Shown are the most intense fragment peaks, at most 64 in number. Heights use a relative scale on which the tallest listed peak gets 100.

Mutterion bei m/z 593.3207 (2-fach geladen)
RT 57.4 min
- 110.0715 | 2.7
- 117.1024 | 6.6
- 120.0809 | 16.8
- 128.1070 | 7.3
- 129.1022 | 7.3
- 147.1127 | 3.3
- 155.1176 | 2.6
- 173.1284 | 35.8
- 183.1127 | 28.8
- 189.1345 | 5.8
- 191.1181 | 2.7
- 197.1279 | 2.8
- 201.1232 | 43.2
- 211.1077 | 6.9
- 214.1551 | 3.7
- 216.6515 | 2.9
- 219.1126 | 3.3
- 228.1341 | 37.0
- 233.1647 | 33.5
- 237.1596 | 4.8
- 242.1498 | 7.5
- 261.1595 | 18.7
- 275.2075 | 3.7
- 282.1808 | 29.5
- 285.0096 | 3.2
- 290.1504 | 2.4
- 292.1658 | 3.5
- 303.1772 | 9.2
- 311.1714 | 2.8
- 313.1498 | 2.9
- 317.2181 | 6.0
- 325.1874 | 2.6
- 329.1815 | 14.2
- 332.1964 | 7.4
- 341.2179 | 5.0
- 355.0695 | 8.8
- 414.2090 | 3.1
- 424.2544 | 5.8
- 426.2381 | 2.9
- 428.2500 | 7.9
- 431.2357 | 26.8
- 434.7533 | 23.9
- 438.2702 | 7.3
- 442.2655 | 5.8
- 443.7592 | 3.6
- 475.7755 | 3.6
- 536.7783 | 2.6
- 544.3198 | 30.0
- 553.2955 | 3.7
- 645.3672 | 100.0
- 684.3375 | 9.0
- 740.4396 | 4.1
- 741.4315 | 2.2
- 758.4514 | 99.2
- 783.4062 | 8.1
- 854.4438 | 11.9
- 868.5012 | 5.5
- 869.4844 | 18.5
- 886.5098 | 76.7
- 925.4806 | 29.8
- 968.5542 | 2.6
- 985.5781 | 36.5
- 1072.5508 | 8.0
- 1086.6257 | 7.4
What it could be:
1. IFAAVMDYKK | 0.99
Modified residues: none | Theoretical neutral mass: 1184.6264 Da | Mass error: +0.4 ppm | Cleavages seen: 9 of 9 | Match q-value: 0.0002 | Stretches of unproven order: none
Fragment ions: 120.0809: imm F, 129.1022: y1-H2O, 147.1127: y1, 233.1647: a2, 261.1595: b2, 275.2075: y2, 332.1964: b3, 438.2702: y3, 536.7783: y9(2+), 553.2955: y4, 684.3375: y5, 783.4062: y6, 854.4438: y7, 925.4806: y8, 1072.5508: y9

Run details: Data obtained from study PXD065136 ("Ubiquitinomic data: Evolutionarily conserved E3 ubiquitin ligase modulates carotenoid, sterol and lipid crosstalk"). organism=Phaffia rhodozyma. Recorded for this sample: strain: CBS 6938; genotype: wild type; material: cells; time: 12 h culture; extract: K-ε-GG ubiquitin remnant peptide enrichment. Protease: trypsin. MS instrument: Q Exactive HF-X | fragmentation: HCD.